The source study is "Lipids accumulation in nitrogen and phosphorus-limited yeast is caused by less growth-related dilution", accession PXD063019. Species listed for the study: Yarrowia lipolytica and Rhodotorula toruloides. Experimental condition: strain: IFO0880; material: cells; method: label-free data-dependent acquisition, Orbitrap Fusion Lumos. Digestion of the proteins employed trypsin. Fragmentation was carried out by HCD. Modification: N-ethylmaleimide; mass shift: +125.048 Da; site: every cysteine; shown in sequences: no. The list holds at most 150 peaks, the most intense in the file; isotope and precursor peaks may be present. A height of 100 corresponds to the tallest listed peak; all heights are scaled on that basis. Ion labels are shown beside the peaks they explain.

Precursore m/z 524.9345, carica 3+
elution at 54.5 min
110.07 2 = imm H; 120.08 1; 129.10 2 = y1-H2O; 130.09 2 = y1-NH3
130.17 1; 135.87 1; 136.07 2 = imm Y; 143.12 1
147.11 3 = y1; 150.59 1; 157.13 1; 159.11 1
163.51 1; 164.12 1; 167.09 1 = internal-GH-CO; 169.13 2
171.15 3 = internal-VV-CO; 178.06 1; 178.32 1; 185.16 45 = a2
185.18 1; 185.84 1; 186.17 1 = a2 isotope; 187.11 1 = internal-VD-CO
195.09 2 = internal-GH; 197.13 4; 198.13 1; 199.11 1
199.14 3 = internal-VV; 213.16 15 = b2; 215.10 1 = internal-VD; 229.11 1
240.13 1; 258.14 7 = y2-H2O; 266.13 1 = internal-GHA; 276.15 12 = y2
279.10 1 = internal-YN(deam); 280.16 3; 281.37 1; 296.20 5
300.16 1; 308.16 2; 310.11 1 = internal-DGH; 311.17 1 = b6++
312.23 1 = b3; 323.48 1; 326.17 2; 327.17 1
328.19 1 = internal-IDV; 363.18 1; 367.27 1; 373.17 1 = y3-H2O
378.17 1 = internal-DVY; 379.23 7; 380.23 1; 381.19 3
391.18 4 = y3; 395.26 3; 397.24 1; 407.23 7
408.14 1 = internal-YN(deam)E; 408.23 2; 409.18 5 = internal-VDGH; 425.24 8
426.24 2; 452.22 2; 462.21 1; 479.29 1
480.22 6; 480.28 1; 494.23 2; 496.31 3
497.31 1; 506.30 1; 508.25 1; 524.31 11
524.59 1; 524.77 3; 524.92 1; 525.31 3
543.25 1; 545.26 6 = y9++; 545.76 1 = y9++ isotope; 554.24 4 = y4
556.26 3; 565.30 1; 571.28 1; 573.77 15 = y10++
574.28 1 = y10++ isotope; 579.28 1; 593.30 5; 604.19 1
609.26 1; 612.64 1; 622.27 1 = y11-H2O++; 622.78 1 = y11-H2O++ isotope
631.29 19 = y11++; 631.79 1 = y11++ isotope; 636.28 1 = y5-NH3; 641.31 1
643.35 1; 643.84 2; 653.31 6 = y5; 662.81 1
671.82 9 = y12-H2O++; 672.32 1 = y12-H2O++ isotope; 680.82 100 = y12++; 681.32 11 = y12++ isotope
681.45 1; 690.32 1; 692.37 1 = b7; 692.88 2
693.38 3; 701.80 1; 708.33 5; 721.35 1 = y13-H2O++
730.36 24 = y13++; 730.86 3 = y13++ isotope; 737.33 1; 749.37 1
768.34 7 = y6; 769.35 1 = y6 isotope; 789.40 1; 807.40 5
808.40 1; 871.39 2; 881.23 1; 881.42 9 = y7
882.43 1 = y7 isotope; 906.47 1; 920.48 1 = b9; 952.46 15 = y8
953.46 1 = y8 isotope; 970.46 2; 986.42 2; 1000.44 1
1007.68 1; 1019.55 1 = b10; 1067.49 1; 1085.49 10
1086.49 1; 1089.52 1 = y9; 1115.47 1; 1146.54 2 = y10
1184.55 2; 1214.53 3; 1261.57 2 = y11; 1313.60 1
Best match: LVVDGHAIDVYN(deam)EK
Assignment confidence: almost certain, 99%
Modifications: deamidation on N12
Theoretical neutral mass: 1571.7831 Da
Measured neutral mass: 1571.782 Da